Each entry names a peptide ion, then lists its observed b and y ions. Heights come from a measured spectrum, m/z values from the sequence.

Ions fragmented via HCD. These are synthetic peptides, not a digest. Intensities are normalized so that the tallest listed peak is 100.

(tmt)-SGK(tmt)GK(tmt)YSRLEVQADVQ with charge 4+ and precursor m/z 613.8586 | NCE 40
736.430:100 "b14^3" / 147.076:53 "y1" / 674.409:30 "b12^3" / 598.700:15 "b10^3" / 631.722:10 "b11^3" / 698.432:10 "b7^2" / 698.088:7 "b13^3" / 246.145:6 "y2" /
1011.109:5 "b12^2" / 1104.141:5 "b14^2" / 317.202:2 "b1" / 517.991:2 "b8^3" / 555.685:2 "b9^3" / 897.546:2 "b10^2"

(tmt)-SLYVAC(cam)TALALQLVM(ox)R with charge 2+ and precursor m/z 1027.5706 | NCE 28
692.418:100 "b4" / 593.350:69 "b3" / 430.286:60 "b2" / 763.455:54 "b5" / 317.202:35 "b1" / 175.119:27 "y1" / 1095.571:25 "b8" / 1208.655:25 "b9" /
775.449:23 "y6" / 1362.723:23 "y12" / 923.486:19 "b6" / 1279.692:19 "b10" / 846.487:17 "y7" / 534.307:15 "y4" / 1131.655:15 "y10" / 1461.792:15 "y13" /
322.154:13 "y2" / 421.223:13 "y3" / 959.571:13 "y8"

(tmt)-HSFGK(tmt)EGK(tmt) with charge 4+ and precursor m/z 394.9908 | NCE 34
488.813:100 "y5^2" / 367.229:34 "b1" / 562.340:32 "y3" / 433.297:27 "y2" / 454.261:24 "b2" / 460.302:18 "y4^2" / 184.118:15 "b1^2" / 376.276:15 "y1" /
227.634:10 "b2^2" / 329.679:7 "b4^2" / 605.863:5 "y7^2" / 339.208:4 "b5^3" / 508.308:4 "b5^2" / 301.168:3 "b3^2" / 217.152:2 "y2^2" / 382.222:2 "b6^3" /
401.229:2 "b7^3" / 601.330:2 "b3"

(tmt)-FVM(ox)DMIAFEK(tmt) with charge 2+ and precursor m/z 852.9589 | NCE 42
377.239:100 "b1" / 376.276:59 "y1" / 476.307:39 "b2" / 723.424:28 "y4" / 505.318:27 "y2" / 652.387:27 "y3" / 967.548:10 "y6" / 738.369:8 "b4" /
836.508:8 "y5" / 1082.575:5 "y7" / 869.410:4 "b5" / 1053.531:1 "b7"

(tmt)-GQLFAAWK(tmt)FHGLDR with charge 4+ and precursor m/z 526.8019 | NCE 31
528.334:100 "b3" / 644.362:72 "y8^2" / 715.399:62 "y10^2" / 679.880:53 "y9^2" / 415.250:48 "b2" / 460.251:41 "y4" / 551.322:37 "y7^2" / 680.911:34 "b8^2" /
175.119:32 "y1" / 675.403:28 "b4" / 597.310:20 "y5" / 746.440:17 "b5" / 477.268:16 "y10^3" / 429.910:15 "y8^3" / 453.589:14 "y9^3" / 744.379:14 "y6" /
754.445:14 "b9^2" / 299.159:13 "y5^2" / 788.933:13 "y11^2" / 817.477:13 "b6" / 548.985:7 "b10^3" / 644.029:7 "b13^3" / 372.693:6 "y6^2" / 526.291:6 "y11^3" /
367.884:3 "y7^3" / 403.230:3 "y3" / 287.192:2 "b1" / 290.146:2 "y2" / 563.986:2 "y12^3" / 567.992:2 "b11^3" / 845.475:2 "y12^2"

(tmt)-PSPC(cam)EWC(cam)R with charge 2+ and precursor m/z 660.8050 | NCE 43
175.119:100 "y1" / 414.255:83 "b2" / 800.381:65 "b5" / 521.229:62 "y3" / 907.355:35 "y6" / 671.338:32 "b4" / 335.150:20 "y2" / 994.387:16 "y7" /
650.271:12 "y4" / 810.302:5 "y5" / 986.460:4 "b6"

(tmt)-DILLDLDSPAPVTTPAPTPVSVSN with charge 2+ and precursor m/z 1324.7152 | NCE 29
968.505:100 "y10" / 1282.709:66 "b10" / 800.415:55 "y8" / 1114.619:52 "b8" / 602.314:50 "y6" / 1027.587:49 "b7" / 1478.830:32 "b12" / 799.476:28 "b5" /
1680.926:23 "b14" / 1069.552:20 "y11" / 1579.878:17 "b13" / 1366.721:16 "y14" / 912.560:15 "b6" / 1849.016:14 "b16" / 1170.600:12 "y12" / 220.093:9 "y2" /
571.365:9 "b3" / 458.281:7 "b2" / 684.449:7 "b4"

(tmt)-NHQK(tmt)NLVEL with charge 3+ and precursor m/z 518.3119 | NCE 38
540.819:100 "b5^2" / 597.361:58 "b6^2" / 481.272:37 "b2" / 305.169:29 "b3^2" / 483.798:29 "b4^2" / 646.896:21 "b7^2" / 344.213:18 "b1" / 132.102:16 "y1" /
241.140:11 "b2^2" / 711.417:8 "b8^2" / 609.331:3 "b3"

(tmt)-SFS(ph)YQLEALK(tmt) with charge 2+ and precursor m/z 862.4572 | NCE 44
317.202:100 "b1" / 376.276:96 "y1" / 560.397:40 "y3" / 489.360:35 "y2" / 464.271:33 "b2" / 689.440:18 "y4" / 802.524:14 "y5" / 930.582:5 "y6" /
922.391:2 "b5" / 1093.646:2 "y7"